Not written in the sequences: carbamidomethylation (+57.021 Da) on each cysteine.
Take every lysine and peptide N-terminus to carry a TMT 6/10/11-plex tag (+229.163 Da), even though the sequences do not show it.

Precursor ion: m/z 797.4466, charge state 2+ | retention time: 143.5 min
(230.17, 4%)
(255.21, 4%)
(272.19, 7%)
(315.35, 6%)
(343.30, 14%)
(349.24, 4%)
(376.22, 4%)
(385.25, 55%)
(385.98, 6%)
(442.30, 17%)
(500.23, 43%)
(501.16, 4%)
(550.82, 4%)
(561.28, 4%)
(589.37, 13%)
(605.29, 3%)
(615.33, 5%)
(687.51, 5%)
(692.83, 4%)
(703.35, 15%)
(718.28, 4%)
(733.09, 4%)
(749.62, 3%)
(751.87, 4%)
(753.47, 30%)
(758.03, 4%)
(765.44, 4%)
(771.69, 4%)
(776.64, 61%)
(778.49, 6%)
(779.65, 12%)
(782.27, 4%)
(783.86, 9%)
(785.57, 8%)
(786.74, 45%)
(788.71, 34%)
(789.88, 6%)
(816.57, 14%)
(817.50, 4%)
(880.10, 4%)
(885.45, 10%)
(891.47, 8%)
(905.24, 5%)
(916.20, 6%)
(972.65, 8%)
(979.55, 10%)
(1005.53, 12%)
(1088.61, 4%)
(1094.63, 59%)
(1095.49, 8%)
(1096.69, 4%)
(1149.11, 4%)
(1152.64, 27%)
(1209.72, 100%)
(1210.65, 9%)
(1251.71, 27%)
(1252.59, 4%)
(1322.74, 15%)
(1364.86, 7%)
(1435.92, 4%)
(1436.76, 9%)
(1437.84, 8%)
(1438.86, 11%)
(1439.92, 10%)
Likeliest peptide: LVFNLYDDLPR, 0.99
PTMs: only the fixed ones
Elemental formula: C72[13C]4H117N16[15N]O20
Precursor error: +1.3 ppm
Bonds covered: 9 of 10
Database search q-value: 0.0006
Protein match: peptidylprolyl isomerase (PAPYR_6944, A0ABQ8UJG5)
Protein's organism: Paratrimastix pyriformis
Residues the ladder does not order: P10-R11
Peak assignments: 255.21 = y2-NH3 | 272.19 = y2 | 315.35 = a1 | 343.30 = b1 | 385.25 = y3 | 442.30 = b2 | 500.23 = y4 | 501.16 = y4 isotope | 589.37 = b3 | 615.33 = y5 | 703.35 = b4 | 778.49 = y6 | 788.71 = precursor-H2O 2+ | 816.57 = b5 | 817.50 = b5 isotope | 891.47 = y7 | 979.55 = b6 | 1005.53 = y8 | 1094.63 = b7 | 1095.49 = b7 isotope | 1152.64 = y9 | 1209.72 = b8 | 1210.65 = b8 isotope | 1251.71 = y10 | 1252.59 = y10 isotope | 1322.74 = b9

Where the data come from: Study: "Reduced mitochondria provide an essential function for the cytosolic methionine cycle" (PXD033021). Species sampled: Paratrimastix pyriformis. Sample conditions: material: cells; tmt channels: differential centrifugation subcellular fractions (LOPIT). The enzyme used for digestion was trypsin. The spectra come from Orbitrap Fusion, and fragmentation was by CID. Fragments were measured at unit resolution, so match them within 0.5 m/z.